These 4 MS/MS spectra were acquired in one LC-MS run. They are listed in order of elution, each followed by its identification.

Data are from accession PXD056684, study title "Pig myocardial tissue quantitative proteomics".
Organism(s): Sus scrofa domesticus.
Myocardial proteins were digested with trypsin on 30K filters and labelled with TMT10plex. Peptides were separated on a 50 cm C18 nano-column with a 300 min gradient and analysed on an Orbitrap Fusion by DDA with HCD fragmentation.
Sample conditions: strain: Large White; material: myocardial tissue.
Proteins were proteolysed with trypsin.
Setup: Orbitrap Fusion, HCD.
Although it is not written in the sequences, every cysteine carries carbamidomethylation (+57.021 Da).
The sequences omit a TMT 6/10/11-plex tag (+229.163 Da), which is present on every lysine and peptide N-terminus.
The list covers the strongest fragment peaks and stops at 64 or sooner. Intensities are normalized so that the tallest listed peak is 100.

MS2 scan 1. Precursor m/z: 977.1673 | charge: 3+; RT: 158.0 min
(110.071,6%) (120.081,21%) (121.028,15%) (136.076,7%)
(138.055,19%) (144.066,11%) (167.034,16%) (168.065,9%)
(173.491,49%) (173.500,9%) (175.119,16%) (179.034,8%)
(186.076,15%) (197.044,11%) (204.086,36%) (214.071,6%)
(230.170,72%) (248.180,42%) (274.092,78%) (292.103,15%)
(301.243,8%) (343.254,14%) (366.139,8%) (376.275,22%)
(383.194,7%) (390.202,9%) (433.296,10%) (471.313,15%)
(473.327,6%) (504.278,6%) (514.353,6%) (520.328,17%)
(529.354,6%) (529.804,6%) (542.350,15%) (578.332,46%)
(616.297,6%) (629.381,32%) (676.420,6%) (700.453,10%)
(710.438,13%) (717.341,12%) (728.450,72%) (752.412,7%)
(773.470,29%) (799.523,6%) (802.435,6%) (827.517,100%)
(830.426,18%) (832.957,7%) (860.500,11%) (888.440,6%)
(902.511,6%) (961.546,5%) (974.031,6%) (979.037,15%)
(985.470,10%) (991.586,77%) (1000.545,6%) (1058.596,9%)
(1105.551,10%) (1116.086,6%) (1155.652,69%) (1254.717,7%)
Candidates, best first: {"LQASVVPPTSPGVSGK and O-linked sugar of composition HexNAc1Hex1NeuAc2 (+947.323 Da), position not fixed by the fragments": 0.90}
Peak assignments:
827.517  b6
274.092  oxonium NeuAc-H2O
991.586  Y0^2+
728.450  b5
230.170  intact tag
1155.652  y10
578.332  y10^2+
204.086  oxonium HexNAc
629.381  b4
773.470  y6
376.275  y1
138.055  oxonium HexNAc fragment
520.328  y3
186.076  oxonium HexNAc-H2O
542.350  b3
292.103  oxonium NeuAc
471.313  b2
343.254  b1
710.438  b5-H2O
860.500  y7
144.066  oxonium HexNAc fragment
700.453  a5
433.296  y2
168.065  oxonium HexNAc-2H2O
1058.596  y9
366.139  oxonium HexHexNAc
383.194  internal PPTS
1254.717  y11
529.804  y9^2+
514.353  a3
676.420  y5
799.523  a6
961.546  y8

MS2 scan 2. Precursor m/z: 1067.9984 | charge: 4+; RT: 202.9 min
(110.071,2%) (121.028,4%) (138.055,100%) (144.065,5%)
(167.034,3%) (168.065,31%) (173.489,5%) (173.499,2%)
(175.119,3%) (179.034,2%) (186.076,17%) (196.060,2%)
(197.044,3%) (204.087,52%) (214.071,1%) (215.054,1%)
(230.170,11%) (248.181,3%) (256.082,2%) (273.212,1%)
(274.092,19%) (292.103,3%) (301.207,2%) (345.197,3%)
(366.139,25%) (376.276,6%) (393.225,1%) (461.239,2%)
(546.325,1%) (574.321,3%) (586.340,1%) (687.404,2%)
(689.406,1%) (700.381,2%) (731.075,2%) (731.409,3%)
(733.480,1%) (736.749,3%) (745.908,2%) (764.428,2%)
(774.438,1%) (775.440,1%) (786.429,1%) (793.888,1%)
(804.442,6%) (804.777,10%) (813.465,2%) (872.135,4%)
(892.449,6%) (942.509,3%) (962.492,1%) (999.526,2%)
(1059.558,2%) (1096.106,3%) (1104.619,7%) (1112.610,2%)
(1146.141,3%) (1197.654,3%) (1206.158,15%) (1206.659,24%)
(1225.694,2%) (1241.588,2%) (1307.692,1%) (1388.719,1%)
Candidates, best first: {"DLQNLEGILHQVENK with an N-glycan of about 2061 Da, composition not settled": 0.90}
Peak assignments:
138.055  oxonium HexNAc fragment
204.087  oxonium HexNAc
168.065  oxonium HexNAc-2H2O
366.139  oxonium HexHexNAc
1206.659  Y1^2+ isotope
186.076  oxonium HexNAc-H2O
1206.158  Y1^2+
230.170  intact tag
804.777  Y1^3+ isotope
1104.619  Y0^2+
804.442  Y1^3+
376.276  y1
144.065  oxonium HexNAc fragment
872.135  Y2^3+
736.749  Y0^3+
942.509  b6
345.197  b1
1112.610  b8
1225.694  b9
745.908  b11^2+
999.526  b7
110.071  immonium H
813.465  b5
700.381  b4
786.429  b12-H2O^2+
1307.692  Y2^2+
1388.719  Y3^2+
586.340  b3

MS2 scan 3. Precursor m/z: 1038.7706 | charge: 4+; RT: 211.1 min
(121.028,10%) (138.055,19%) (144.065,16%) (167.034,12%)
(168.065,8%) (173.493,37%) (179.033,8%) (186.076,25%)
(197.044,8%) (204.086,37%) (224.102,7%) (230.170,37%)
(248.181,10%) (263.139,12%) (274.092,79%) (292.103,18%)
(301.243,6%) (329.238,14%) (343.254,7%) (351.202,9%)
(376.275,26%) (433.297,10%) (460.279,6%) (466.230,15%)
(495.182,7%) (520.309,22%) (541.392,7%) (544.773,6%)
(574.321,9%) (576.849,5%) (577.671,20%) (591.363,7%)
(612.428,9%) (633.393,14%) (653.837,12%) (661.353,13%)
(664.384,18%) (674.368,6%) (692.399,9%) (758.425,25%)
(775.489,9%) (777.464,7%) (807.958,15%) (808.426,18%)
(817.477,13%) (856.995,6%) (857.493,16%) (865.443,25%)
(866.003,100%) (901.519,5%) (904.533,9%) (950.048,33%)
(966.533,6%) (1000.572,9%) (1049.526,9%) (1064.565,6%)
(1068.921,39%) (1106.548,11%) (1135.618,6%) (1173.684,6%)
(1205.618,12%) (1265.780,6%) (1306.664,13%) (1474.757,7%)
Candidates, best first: {"VMNSFGPSGVTPAPPGVDILPPSRPEK with O-linked sugar of composition HexNAc1Hex1NeuAc2 (+947.323 Da); the site is not settled": 0.90}
Peak assignments:
866.003  y14^2+
274.092  oxonium NeuAc-H2O
1068.921  Y0^3+
230.170  intact tag
204.086  oxonium HexNAc
950.048  y16^2+
376.275  y1
865.443  b6
186.076  oxonium HexNAc-H2O
520.309  y7^2+
577.671  y14^3+
138.055  oxonium HexNAc fragment
292.103  oxonium NeuAc
808.426  b5
144.065  oxonium HexNAc fragment
857.493  y14-NH3^2+
466.230  internal PPGVD
633.393  y9^2+
329.238  b1
817.477  y13^2+
1306.664  b11
661.353  b4
1205.618  b10
1106.548  b9
574.321  b3
1000.572  y17^2+
351.202  internal PPGV
1049.526  b8
168.065  oxonium HexNAc-2H2O
1474.757  b13
856.995  y14-H2O^2+
301.243  a1
460.279  b2
1265.780  y9
576.849  y8^2+
901.519  y15^2+

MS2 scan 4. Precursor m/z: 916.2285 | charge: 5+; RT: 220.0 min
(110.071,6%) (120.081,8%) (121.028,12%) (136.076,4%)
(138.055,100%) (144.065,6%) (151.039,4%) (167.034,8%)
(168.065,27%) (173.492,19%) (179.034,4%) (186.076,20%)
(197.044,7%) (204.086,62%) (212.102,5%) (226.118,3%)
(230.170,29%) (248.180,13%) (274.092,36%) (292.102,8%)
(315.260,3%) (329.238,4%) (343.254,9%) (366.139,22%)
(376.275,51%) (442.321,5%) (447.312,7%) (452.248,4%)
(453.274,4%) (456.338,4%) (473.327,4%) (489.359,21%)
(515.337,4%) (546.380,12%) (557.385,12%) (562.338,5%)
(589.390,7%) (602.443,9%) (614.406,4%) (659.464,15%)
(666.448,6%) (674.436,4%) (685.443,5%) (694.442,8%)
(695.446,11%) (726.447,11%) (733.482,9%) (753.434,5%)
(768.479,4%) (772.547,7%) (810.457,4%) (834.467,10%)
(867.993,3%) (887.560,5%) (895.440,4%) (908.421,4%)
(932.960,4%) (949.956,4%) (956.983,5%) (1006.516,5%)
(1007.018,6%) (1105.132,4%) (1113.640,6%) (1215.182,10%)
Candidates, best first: {"VIFHPDNSTVDIGLIK, glycosylated (about 2351 Da of glycan, composition uncertain)": 0.90}
Peak assignments:
138.055  oxonium HexNAc fragment
204.086  oxonium HexNAc
376.275  y1
230.170  intact tag
168.065  oxonium HexNAc-2H2O
366.139  oxonium HexHexNAc
489.359  y2
186.076  oxonium HexNAc-H2O
659.464  y4
726.447  b4
1215.182  Y1^2+
602.443  y3
120.081  immonium F
772.547  y5
589.390  b3
144.065  oxonium HexNAc fragment
1113.640  Y0^2+
110.071  immonium H
442.321  b2
329.238  b1
810.457  y13-H2O^2+